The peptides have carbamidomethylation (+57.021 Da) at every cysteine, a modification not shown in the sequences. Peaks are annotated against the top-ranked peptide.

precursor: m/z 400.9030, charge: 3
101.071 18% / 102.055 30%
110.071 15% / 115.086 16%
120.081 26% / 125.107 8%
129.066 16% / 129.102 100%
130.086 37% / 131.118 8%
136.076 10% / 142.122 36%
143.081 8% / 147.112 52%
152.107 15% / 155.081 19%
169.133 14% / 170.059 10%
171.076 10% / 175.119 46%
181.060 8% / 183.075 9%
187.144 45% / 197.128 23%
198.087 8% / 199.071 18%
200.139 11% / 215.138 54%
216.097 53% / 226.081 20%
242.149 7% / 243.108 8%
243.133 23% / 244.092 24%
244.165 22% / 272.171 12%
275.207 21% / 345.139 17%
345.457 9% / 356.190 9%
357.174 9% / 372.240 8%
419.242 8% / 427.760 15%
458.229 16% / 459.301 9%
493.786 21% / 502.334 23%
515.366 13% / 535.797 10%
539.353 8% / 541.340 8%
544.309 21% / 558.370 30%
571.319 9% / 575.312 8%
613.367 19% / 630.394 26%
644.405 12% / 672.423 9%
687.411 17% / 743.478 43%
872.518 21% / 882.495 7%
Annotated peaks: imm. Q at 101.071, imm. E at 102.055, y1-H2O+ at 129.102, y1-NH3+ at 130.086, y1+ at 147.112, a2+ at 187.144, b2-H2O+ at 197.128, b2+ at 215.138, y2+ at 275.207, int TNE at 345.139, int LQN at 356.190, int NEL at 357.174, y6++ at 372.240, y7-H2O++ at 427.760, b4+ at 458.229, y8++ at 493.786, y4+ at 502.334, y9-NH3++ at 535.797, y9++ at 544.309, y5-NH3+ at 613.367, y5+ at 630.394, y6+ at 743.478, y7+ at 872.518
Assignment: LTNELQNLKK
Est. probability: 0.99
Runners-up: none close
Mods: none
Calculated mass: 1199.6874 Da
Error: -0.2 ppm
Intensity explained: 50%
Protein match: Cilia- and flagella-associated protein 58 (CFAP58, Q5T655)
Protein positions: 815-824
Precursor neutral mass: 1199.687 Da
Order not fixed by the main ion series: N7-L8

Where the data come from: Species of origin: Homo sapiens. Conditions of this sample: material: ejaculated spermatozoa. enzyme=trypsin. Fragmentation | HCD.